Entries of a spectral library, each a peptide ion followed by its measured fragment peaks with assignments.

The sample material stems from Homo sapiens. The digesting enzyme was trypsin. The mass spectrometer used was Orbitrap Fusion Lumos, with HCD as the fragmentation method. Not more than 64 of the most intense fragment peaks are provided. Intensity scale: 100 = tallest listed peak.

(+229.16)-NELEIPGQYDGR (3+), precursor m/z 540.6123
(110.071,29%)
(115.050,7%)
(120.080,10%)
(136.075,19%) immonium Y
(155.081,4%) PG internal
(158.092,6%) y1-NH3
(159.091,16%)
(175.118,15%) y1
(178.324,42%)
(178.343,4%)
(183.112,13%)
(183.148,7%)
(187.143,4%)
(197.128,6%)
(215.139,6%)
(226.118,7%)
(230.170,57%) whole tag
(232.140,29%) y2
(242.149,5%)
(244.212,5%)
(246.127,4%)
(248.181,5%)
(283.142,6%) PGQ internal
(306.109,9%)
(344.213,5%) b1
(347.169,5%) y3
(376.276,24%)
(386.262,5%)
(388.170,5%) y7-NH3++
(396.686,16%) y7++
(433.298,9%)
(445.260,4%) a2
(447.315,4%)
(457.298,4%)
(466.340,11%)
(473.256,37%) b2
(473.323,5%)
(508.794,4%)
(510.230,9%) y4
(532.679,4%)
(558.343,6%) a3
(568.840,5%)
(585.350,12%)
(586.341,33%) b3
(587.990,9%)
(590.843,6%)
(598.351,4%)
(619.378,5%)
(636.375,4%)
(638.284,7%) y5
(650.016,9%)
(678.291,4%) y6-NH3
(687.388,12%) a4
(695.312,39%) y6
(707.428,6%)
(715.383,100%) b4
(739.426,4%)
(773.443,4%)
(775.333,4%) y7-NH3
(792.364,56%) y7
(800.464,5%)
(828.467,13%) b5
(873.473,4%)
(922.532,4%)
Chance of being right: 99%

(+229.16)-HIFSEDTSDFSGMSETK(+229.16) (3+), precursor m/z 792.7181
(110.071,10%) immonium H
(120.080,66%) immonium F
(136.075,14%)
(173.149,7%)
(178.316,13%)
(178.335,31%)
(217.080,11%) SE internal
(230.170,73%) whole tag
(263.102,7%) DF internal
(272.175,17%)
(274.119,7%)
(286.103,12%)
(343.730,7%)
(367.230,66%) b1
(376.275,65%) y1
(422.231,11%) b5++
(452.318,11%) a2
(473.328,8%)
(477.324,71%) y2
(479.745,41%) b6++
(480.314,69%) b2
(489.361,10%)
(521.264,21%) b7-H2O++
(530.270,17%) b7++
(530.774,24%)
(543.793,7%)
(555.776,10%)
(564.778,14%) b8-H2O++
(576.343,8%)
(588.354,8%) y3-H2O
(600.151,8%)
(606.365,39%) y3
(613.292,13%)
(617.454,9%)
(622.294,25%) b9-H2O++
(622.787,22%)
(627.380,42%) b3
(631.298,40%) b9++
(631.800,41%) b9++ isotope
(643.862,8%)
(675.383,15%) y4-H2O
(686.443,7%)
(693.398,100%) y4
(710.846,10%)
(714.413,15%) b4
(730.836,8%)
(739.354,7%)
(757.387,32%)
(771.719,15%)
(798.381,7%)
(815.462,8%) a5
(824.434,25%) y5
(843.453,24%) b5
(879.550,10%)
(881.461,48%) y6
(938.491,8%)
(950.470,12%) y7-H2O
(958.480,41%) b6
(968.490,37%) y7
(1059.527,14%) b7
(1110.554,7%)
(1115.572,10%) y8
(1261.586,43%) b9
(1429.716,10%)
Chance of being right: 99%

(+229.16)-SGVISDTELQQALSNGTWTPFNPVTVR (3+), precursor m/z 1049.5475
(110.071,4%)
(120.080,7%) immonium F
(136.076,6%)
(159.091,8%) immonium W
(175.119,18%) y1
(178.327,40%)
(200.103,5%) QA internal
(201.123,5%) IS internal
(217.133,7%) PF-CO internal
(230.170,14%) whole tag
(239.114,4%)
(240.097,5%)
(242.149,8%) LQ internal
(245.127,5%) PF internal
(257.125,13%) QQ internal
(274.187,6%) y2
(280.166,4%)
(286.107,6%)
(313.185,3%) QAL internal
(358.210,5%) y3-NH3
(359.173,10%) PFN internal
(370.210,4%) LQQ internal
(375.235,13%) y3
(376.278,6%)
(436.241,11%)
(445.302,4%) a3
(473.292,22%) b3
(500.762,24%)
(509.766,8%)
(554.335,6%) y5-NH3
(566.306,10%)
(571.357,41%) y5
(586.378,31%) b4
(656.339,5%) PFNPVT internal
(668.382,4%)
(673.406,11%) b5
(685.394,15%) y6
(685.858,4%)
(694.366,16%)
(729.886,27%)
(788.435,35%) b6
(871.477,8%) b7-H2O
(889.482,15%) b7
(890.473,8%)
(929.522,100%) y8
(931.513,4%)
(986.538,11%)
(990.528,9%) a8
(1000.516,8%) b8-H2O
(1017.518,4%)
(1018.527,89%) b8
(1030.567,35%) y9
(1131.609,44%) b9
(1148.638,5%)
(1216.647,31%) y10
(1259.667,27%) b10
(1317.693,6%) y11
(1374.718,14%) y12
(1387.722,12%) b11
(1458.775,14%) b12
(1488.755,8%) y13
(1558.771,6%) y14-NH3
(1571.849,6%) b13
(1575.795,9%) y14
Chance of being right: 99%